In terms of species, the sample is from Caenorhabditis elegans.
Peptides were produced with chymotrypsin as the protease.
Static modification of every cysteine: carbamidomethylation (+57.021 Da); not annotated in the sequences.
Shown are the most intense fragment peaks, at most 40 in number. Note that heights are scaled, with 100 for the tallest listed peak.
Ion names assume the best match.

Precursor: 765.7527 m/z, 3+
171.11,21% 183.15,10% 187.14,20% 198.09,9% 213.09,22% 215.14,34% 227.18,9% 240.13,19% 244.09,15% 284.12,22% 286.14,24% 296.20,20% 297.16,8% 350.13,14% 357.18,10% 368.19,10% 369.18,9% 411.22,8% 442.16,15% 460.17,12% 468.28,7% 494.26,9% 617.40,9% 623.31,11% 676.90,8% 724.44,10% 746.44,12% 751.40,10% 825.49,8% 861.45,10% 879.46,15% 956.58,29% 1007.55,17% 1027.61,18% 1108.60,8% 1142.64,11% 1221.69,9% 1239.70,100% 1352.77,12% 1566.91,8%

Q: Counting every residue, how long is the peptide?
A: 21 residues in total.

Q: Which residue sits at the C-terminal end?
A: Leucine or isoleucine [L/I].

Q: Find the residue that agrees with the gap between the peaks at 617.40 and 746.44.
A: It works out to 129.04, which fits glutamate (E) (residue mass 129.04).

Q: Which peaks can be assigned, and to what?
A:
- y5, 617.40
- y6, 746.44
- y8, 956.58
- y9, 1027.61
- y10, 1142.64
- y11, 1239.70
- y12, 1352.77
- y12^2+, 676.90
- y14, 1566.91
- b2, 171.11
- b3, 286.14
- y2-18, 215.14
- y11-18, 1221.69
- y13-18^2+, 724.44
- int(PD), 213.09
- int(LL), 227.18
- int(EN), 244.09
- int(PDA), 284.12
- int(APIE), 411.22
- int(DENT), 460.17
- int(PIEK), 468.28
- int(PDAPI), 494.26
- int(PDAPIE), 623.31

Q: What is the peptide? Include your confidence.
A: GIDENTVTLLPDAPIEKQKTL (0.99)

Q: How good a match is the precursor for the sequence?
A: The m/z calculates to 765.7529, so the error is -0.3 ppm.

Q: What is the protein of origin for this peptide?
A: ATP-dependent RNA helicase glh-4 (glh-4, O76743), residues 986 to 1006.

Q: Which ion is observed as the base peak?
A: The ion at m/z 1239.70 is y11, corresponding to the last 11 residues (PDAPIEKQKTL), charge 1+.